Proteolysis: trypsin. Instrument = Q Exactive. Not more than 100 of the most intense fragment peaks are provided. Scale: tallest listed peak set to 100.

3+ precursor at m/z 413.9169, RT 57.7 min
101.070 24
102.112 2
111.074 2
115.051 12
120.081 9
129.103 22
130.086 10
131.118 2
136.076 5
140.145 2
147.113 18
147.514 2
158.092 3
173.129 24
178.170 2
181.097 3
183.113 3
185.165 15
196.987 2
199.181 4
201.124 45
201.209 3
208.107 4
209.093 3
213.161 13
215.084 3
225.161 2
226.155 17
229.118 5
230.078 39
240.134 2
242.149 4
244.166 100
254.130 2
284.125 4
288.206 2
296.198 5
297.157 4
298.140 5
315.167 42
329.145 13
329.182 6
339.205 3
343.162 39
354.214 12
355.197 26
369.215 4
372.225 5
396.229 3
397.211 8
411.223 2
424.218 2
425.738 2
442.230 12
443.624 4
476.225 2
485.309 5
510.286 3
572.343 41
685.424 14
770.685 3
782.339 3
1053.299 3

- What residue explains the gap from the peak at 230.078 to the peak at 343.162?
  The distance between the peaks is 113.084, which fits the residue mass of leucine or isoleucine (L/I), 113.084.

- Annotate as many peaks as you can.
  y1 +K 147.113, y2 +P 244.166, y3 +Q 372.225, y4 +L 485.309, y5 +S 572.343, y6 +L 685.424, b2 +GG 115.051, b3 +D 230.078, b4 +I 343.162, b5 +V 442.230, y1-H2O 129.103, y1-NH3 130.086, y2-H2O 226.155, y3-H2O 354.214, y3-NH3 355.197, b5-H2O 424.218, a4 315.167, LS-CO internal 173.129, LS-H2O internal 183.113, IV-CO internal 185.165, LS internal 201.124, IV internal 213.161, DI internal 229.118, LQ internal 242.149, SLQ internal 329.182, LQP internal 339.205, imm(Q) 101.070

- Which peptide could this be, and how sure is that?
  GGDIVLLSLQPK
Certainty: near certain, 99%
Alternative assignments: none

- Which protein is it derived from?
  Anti-sigma factor antagonist (HMPREF9195_00837, A0AA87TFB8, Treponema medium), residues 92 to 103.

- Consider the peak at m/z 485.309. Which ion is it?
  Peak at m/z 485.309, assigned y4: the last 4 residues (LQPK), charge 1+.

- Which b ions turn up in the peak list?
  b2, b3, b4 and b5.

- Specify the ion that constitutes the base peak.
  m/z 244.166, ion y2, the last 2 residues (PK), charge 1+.